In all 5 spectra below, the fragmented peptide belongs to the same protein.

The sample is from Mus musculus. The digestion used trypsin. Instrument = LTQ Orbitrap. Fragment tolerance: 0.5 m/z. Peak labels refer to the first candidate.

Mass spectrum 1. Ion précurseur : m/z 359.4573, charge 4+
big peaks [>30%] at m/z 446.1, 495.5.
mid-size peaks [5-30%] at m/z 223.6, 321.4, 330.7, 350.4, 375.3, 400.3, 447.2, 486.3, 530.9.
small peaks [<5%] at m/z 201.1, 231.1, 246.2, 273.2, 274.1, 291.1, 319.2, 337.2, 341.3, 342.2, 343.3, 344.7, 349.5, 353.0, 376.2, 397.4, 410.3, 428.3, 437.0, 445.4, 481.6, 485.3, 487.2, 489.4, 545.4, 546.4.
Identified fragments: 246.2 y2 | 375.3 y3 | 400.3 y11³⁺ | 350.4 b3 | 410.3 b7²⁺ | 495.5 b9²⁺ | 530.9 b10²⁺ | 376.2 y3 isotope
Top candidate: VHLSRPEAVAEVK
Estimated probability: 98%
Other contenders: n/a

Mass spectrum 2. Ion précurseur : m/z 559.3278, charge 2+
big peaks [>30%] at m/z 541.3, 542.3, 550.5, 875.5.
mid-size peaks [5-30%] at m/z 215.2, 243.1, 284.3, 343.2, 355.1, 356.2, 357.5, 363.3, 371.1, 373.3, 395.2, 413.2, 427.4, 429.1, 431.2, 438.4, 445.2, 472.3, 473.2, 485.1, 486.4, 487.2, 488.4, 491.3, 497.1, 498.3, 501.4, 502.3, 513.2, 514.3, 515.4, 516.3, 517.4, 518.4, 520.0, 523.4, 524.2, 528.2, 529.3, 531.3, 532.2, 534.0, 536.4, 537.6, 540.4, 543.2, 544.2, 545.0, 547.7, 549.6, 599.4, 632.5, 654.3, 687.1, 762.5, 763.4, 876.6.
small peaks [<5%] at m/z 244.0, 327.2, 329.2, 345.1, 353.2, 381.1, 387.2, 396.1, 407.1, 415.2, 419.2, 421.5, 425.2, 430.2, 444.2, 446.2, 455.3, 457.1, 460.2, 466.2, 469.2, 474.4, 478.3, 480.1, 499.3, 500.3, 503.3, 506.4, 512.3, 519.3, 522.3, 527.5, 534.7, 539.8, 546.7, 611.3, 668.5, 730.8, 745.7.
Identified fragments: 486.4 y4 | 599.4 y5 | 762.5 y6 | 875.5 y7 | 243.1 b2 | 356.2 b3 | 632.5 b5 | 469.2 y4-NH3 | 215.2 a2 | 550.5 p-H2O²⁺ | 763.4 y6 isotope | 876.6 y7 isotope
Top candidate: LEIYLEPLK
Estimated probability: 95%
Other contenders: n/a

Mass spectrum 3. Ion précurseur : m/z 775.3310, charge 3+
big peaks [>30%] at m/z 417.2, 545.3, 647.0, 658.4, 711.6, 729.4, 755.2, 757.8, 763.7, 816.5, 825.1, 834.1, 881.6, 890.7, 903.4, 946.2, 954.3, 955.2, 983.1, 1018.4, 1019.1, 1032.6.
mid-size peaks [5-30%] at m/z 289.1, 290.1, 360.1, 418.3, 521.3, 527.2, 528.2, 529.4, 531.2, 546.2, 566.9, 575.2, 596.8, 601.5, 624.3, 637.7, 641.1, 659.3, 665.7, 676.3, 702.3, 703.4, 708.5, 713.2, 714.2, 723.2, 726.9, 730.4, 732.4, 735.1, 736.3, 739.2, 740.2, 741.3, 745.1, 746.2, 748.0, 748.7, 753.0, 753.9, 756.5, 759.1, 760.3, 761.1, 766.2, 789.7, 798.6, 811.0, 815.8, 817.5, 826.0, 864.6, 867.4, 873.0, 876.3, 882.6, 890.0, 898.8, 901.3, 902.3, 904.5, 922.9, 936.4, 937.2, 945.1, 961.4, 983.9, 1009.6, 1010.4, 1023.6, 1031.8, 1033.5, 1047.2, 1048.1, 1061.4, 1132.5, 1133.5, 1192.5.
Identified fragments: 289.1 y3 | 360.1 y4 | 417.2 y5 | 545.3 y6 | 658.4 y7 | 729.4 y8 | 816.5 y9 | 903.4 y10 | 1032.6 y11 | 1192.5 y12 | 596.8 y12²⁺ | 901.3 b7 | 1061.4 b8 | 531.2 b8²⁺ | 1132.5 b9 | 566.9 b9²⁺ | 647.0 b10²⁺ | 755.2 b12²⁺ | 798.6 b13²⁺ | 834.1 b14²⁺ | 890.7 b15²⁺ | 954.3 b16²⁺ | 983.1 b17²⁺ | 1018.4 b18²⁺ | 1047.2 b19²⁺ | 528.2 y6-NH3 | 702.3 b11-H2O²⁺ | 1009.6 b18-H2O²⁺ | 418.3 y5 isotope | 529.4 y6-NH3 isotope | 546.2 y6 isotope | 659.3 y7 isotope | 730.4 y8 isotope | 817.5 y9 isotope | 902.3 b7 isotope | 904.5 y10 isotope | 1033.5 y11 isotope | 1133.5 b9 isotope
Top candidate: M(ox)NPRQEEC(cam)AC(cam)ESSALQGAGGR
Estimated probability: 99%
Other contenders: n/a

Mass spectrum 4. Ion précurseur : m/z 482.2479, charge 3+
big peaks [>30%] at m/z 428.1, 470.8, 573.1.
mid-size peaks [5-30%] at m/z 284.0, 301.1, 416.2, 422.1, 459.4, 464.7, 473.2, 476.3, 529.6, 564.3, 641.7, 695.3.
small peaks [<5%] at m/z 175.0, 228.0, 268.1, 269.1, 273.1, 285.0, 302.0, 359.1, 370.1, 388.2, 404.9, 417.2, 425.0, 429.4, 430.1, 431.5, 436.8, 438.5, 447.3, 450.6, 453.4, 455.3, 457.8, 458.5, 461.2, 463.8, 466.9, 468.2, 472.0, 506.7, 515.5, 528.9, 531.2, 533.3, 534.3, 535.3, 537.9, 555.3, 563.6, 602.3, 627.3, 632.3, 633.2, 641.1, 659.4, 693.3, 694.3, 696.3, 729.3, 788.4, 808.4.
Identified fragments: 416.2 y3 | 529.6 y8²⁺ | 573.1 y9²⁺ | 428.1 y10³⁺ | 301.1 b2 | 515.5 b8²⁺ | 463.8 y7-H2O²⁺ | 422.1 y10-H2O³⁺ | 370.1 b3-H2O | 273.1 a2 | 473.2 y7²⁺ or a4 | 564.3 y9-NH3²⁺ or y9-H2O²⁺ | 476.3 p-H2O³⁺ | 417.2 y3 isotope
Top candidate: YHSIRQEDLQR
Estimated probability: 99%
Other contenders: n/a

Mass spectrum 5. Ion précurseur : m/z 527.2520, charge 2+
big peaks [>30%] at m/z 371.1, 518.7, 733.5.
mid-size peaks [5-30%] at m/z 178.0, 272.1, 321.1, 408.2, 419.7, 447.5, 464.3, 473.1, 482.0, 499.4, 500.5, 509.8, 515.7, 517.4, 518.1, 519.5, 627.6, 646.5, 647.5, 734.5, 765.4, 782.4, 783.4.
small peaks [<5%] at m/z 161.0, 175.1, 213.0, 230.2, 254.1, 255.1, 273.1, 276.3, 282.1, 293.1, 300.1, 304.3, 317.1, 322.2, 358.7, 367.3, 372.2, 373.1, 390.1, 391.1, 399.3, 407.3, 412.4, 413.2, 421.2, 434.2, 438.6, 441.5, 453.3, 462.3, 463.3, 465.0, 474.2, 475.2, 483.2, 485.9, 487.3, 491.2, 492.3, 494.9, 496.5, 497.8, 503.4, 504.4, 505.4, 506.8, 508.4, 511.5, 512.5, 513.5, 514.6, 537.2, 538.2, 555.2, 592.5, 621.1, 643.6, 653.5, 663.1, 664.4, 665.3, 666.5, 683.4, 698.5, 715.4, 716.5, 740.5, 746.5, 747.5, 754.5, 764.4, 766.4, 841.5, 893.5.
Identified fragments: 272.1 y2 | 499.4 y4 | 646.5 y5 | 733.5 y6 | 367.3 y6²⁺ | 447.5 y7²⁺ | 321.1 b2 | 408.2 b3 | 555.2 b4 | 683.4 b5 | 782.4 b6 | 390.1 b3-H2O | 537.2 b4-H2O | 764.4 b6-H2O | 765.4 b6-NH3 | 518.7 p-H2O²⁺ | 391.1 b3-H2O isotope | 538.2 b4-H2O isotope | 647.5 y5 isotope | 734.5 y6 isotope | 766.4 b6-NH3 isotope | 783.4 b6 isotope
Top candidate: C(cam)C(cam)SFKVPR
Estimated probability: 99%
Other contenders: n/a

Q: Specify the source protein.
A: Protrudin (Zfyve27, Q3TXX3).

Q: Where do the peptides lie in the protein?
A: LEIYLEPLK (47-55), YHSIRQEDLQR (127-137), VHLSRPEAVAEVK (143-155), MNPRQEECACESSALQGAGGR (239-259), CCSFKVPR (381-388).

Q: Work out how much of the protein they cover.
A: The protein has 415 residues and they cover 62 of them (15%).